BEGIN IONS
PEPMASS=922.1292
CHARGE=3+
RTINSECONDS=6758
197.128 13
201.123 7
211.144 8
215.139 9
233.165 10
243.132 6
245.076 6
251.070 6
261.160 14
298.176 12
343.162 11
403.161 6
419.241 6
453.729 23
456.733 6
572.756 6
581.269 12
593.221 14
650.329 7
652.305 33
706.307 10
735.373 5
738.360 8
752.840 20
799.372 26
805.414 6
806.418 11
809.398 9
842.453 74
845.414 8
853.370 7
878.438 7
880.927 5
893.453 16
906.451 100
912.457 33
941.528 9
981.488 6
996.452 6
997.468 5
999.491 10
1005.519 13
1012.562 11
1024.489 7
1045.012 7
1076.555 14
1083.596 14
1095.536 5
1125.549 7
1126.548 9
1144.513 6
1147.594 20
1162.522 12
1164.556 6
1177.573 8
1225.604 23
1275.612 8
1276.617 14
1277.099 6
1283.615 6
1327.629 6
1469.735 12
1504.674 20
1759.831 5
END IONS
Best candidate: HSQDLAFLSM(+31.99)LNDIAAVPATAM(+15.99)PFR 0.90
Bond coverage: 15 of 24; Organism: Homo sapiens; Order not fixed by the main ion series: H1-L5, N12-D13, T20-M22, P23-R25
Fragment assignments:
906.451 → y8
842.453 → y8-CH4SO
912.457 → b8
652.305 → b6
799.372 → b7
453.729 → y8^2+
1504.674 → b13
1147.594 → y11
752.840 → b13^2+
261.160 → internal FL
1083.596 → y11-CH4SO
1076.555 → y10
197.128 → internal VP
1005.519 → y9
581.269 → b5
1162.522 → b10
343.162 → internal LND
1012.562 → y10-CH4SO
233.165 → internal FL-CO
999.491 → b9
809.398 → y7
1275.612 → b11
738.360 → y6
201.123 → internal LS
419.241 → y3
251.070 → internal SM(+31.99)
572.756 → b10-H2O^2+
981.488 → b9-H2O
1164.556 → b22-H2O^2+
1144.513 → b10-H2O
456.733 → b8^2+
1759.831 → b16

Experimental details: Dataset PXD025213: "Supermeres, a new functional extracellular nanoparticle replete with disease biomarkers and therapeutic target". Sample organism: Homo sapiens. Digested with trypsin. Fragment spectra were generated by HCD and measured on Q Exactive Plus.